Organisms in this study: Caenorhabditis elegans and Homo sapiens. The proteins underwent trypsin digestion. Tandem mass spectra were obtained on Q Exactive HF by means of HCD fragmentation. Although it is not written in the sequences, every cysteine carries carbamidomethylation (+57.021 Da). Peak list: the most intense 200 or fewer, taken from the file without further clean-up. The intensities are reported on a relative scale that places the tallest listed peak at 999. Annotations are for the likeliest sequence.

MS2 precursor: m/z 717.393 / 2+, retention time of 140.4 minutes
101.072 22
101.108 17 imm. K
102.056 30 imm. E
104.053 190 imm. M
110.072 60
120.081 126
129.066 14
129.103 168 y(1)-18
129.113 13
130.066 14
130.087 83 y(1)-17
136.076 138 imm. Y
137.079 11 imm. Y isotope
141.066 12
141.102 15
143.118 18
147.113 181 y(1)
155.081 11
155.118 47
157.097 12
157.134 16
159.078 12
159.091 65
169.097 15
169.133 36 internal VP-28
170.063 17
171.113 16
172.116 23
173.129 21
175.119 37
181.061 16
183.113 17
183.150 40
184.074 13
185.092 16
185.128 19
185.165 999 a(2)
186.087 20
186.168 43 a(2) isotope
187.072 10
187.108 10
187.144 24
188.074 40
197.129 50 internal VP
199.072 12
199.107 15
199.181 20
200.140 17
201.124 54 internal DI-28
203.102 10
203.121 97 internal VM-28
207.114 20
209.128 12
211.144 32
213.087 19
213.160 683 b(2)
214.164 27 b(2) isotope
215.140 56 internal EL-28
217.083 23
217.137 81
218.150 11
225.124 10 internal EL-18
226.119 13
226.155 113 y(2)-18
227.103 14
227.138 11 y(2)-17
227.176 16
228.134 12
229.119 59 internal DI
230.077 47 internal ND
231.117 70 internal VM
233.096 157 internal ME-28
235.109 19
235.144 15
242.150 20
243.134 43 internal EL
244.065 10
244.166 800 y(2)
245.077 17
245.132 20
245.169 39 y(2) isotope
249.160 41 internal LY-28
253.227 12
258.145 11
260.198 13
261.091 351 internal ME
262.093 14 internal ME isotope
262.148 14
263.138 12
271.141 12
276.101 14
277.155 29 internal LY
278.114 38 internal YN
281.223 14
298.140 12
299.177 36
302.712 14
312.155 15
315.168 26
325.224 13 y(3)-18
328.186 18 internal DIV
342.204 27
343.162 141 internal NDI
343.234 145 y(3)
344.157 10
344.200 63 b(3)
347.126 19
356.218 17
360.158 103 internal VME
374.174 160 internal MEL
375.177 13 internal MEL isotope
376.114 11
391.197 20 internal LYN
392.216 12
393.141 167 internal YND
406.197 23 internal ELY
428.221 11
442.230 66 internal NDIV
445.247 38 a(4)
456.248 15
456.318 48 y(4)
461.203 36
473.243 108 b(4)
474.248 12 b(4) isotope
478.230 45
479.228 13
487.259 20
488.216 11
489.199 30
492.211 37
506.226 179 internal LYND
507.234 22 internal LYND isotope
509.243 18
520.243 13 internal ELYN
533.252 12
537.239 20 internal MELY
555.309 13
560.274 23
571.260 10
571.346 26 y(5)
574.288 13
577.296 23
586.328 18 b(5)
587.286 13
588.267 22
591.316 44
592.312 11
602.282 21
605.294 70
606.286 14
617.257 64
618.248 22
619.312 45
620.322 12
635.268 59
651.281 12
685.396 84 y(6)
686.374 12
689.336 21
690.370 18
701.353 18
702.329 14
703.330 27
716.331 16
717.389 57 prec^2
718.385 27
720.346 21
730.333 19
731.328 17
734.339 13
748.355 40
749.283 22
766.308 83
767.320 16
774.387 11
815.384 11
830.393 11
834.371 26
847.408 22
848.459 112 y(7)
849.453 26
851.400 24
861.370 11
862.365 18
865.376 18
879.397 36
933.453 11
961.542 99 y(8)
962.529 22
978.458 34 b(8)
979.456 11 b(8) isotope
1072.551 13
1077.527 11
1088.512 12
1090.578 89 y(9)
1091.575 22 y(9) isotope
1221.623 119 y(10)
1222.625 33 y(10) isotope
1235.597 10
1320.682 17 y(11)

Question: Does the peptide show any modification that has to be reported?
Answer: No modification to report.

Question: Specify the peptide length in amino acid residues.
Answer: Residues: 12.

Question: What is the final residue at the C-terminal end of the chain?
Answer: Lysine (K).

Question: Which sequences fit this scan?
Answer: IVMELYNDIVPK
Match confidence: confident, 99%

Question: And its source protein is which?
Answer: Peptidyl-prolyl cis-trans isomerase 2 (cyn-2, P52010, Caenorhabditis elegans), residues 20 to 31 (other genes whose proteins hold it: 1).